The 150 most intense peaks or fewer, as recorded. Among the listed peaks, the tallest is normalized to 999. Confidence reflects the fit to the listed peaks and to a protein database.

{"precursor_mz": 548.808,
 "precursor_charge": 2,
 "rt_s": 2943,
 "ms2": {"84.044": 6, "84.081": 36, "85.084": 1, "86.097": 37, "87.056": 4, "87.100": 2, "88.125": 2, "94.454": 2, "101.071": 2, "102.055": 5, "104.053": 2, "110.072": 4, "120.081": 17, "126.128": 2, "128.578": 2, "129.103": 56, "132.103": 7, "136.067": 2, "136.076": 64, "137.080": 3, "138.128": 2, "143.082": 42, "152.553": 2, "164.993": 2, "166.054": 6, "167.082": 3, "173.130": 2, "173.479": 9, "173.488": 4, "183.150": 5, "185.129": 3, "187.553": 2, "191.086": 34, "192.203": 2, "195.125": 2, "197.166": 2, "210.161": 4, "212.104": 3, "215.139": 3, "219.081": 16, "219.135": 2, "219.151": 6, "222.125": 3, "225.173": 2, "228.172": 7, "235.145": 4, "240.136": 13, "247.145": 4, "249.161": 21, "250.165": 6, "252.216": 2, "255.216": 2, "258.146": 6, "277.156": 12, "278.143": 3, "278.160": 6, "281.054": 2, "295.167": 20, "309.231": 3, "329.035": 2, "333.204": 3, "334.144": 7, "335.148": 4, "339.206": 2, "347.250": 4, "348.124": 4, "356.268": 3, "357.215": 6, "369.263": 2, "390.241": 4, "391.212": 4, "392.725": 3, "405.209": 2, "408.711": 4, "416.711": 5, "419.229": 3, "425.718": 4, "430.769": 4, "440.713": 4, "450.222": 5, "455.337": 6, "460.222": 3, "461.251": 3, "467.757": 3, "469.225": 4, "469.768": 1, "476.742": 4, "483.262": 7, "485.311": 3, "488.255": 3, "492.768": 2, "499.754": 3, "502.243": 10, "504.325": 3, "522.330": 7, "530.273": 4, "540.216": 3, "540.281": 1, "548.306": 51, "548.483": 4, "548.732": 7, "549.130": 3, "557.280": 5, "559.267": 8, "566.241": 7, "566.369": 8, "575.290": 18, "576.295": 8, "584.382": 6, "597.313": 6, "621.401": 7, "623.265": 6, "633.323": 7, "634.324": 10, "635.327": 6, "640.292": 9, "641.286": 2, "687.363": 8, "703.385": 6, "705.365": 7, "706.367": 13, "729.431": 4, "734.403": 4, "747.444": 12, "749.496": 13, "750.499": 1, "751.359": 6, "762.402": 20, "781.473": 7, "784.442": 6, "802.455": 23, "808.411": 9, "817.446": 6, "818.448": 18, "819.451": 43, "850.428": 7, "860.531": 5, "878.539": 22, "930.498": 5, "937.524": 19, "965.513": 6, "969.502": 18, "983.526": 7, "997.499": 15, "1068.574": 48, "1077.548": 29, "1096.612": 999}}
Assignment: SMEKVKVYL
Chance of being right: 90%
Formula: C50H85N11O14S
Matched intensity: 63%
Bonds covered: 7 of 8
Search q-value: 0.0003
Protein's organism: Homo sapiens
Residues whose order the peaks leave open: S1-M2
Assigned peaks: 84.044 = immonium E-H2O, 84.081 = immonium K-NH3, 85.084 = immonium K-NH3+i, 86.097 = immonium L/I, 87.100 = immonium L/I+i, 102.055 = immonium E, 104.053 = immonium M, 132.103 = y(1), 136.076 = immonium Y, 137.080 = immonium Y+i, 191.086 = a(2), 219.081 = b(2), 277.156 = y(2)-H2O, 295.167 = y(2), 348.124 = b(3), 392.725 = b(7)-H2O(2+), 430.769 = y(7)-H2O(2+), 483.262 = b(8)(2+), 504.325 = y(4)-H2O, 522.330 = y(4), 557.280 = b(5)-H2O, 575.290 = b(5), 576.295 = b(5)+i, 621.401 = y(5), 703.385 = b(6), 749.496 = y(6), 750.499 = y(6)+i, 784.442 = b(7)-H2O, 802.455 = b(7), 860.531 = y(7)-H2O, 878.539 = y(7), 937.524 = a(8), 965.513 = b(8), 1096.612 = p

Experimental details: organism=Homo sapiens. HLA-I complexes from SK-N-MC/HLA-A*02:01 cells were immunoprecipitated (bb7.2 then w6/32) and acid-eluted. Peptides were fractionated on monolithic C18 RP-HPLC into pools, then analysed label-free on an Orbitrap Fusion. Recorded for this sample: run type: fraction series; strain: SK-N-MC expressing HLA-A*02:01; material: cells; health: Ewing sarcoma; treatment: untreated; extract: HLA class I peptides (bb7.2 immunoprecipitation); fraction: 1. No enzymatic digestion preceded the measurement of these peptides. Instrument = Orbitrap Fusion.